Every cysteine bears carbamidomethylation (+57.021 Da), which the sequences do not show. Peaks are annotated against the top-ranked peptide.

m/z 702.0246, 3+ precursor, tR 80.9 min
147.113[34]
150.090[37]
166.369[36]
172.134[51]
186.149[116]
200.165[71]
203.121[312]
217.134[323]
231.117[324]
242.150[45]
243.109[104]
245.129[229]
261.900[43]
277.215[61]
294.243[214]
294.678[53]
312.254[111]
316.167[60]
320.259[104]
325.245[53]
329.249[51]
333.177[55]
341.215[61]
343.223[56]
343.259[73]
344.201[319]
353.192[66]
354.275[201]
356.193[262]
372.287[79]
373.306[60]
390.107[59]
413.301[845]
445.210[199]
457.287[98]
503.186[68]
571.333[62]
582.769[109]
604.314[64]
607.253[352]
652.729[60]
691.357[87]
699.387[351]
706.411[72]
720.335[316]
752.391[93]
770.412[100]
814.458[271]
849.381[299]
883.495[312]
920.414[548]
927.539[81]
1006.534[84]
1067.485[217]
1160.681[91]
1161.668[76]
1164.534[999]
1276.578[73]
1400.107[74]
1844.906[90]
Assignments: {"147.113": "y(1)+ +K", "333.177": "y(3)+ +DA", "607.253": "y(5)+ +CN", "720.335": "y(6)+ +I", "849.381": "y(7)+ +E", "920.414": "y(8)+ +A", "1067.485": "y(9)+ +F", "1164.534": "y(10)+ +P", "582.769": "y(10)++", "231.117": "b(2)+ +MV", "344.201": "b(3)+ +I", "457.287": "b(4)+ +I", "571.333": "b(5)+ +N", "699.387": "b(6)+ +Q", "203.121": "a(2)+", "217.134": "int PF-CO", "242.150": "int QL", "243.109": "int NQ", "245.129": "int PF", "316.167": "int PFA", "356.193": "int INQ", "390.107": "int CND", "445.210": "int PFAE"}
Ranking: {"MVIINQLQPFAEICNDAK": "99%"}
Modifications: only the fixed ones
Elemental formula: C92H150N24O28S2
Calculated mass: 2103.0493 Da
Intensity explained: 58%
Bonds covered: 13 of 17
Source protein: General transcription factor II-I repeat domain-containing protein 1 (GTF2IRD1, Q9UHL9)
Location: 872-889
Species: Homo sapiens

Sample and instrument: Biological source: Homo sapiens. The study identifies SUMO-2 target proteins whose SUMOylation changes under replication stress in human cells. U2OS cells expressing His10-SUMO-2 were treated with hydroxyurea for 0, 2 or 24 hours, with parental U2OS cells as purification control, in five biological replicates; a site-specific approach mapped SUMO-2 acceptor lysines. Experimental condition: strain: U2OS; treatment: hydroxyurea; time: 2 h; extract: His10-SUMO-2 conjugate purification (denaturing). Proteins were digested with trypsin. The fragments were produced by HCD.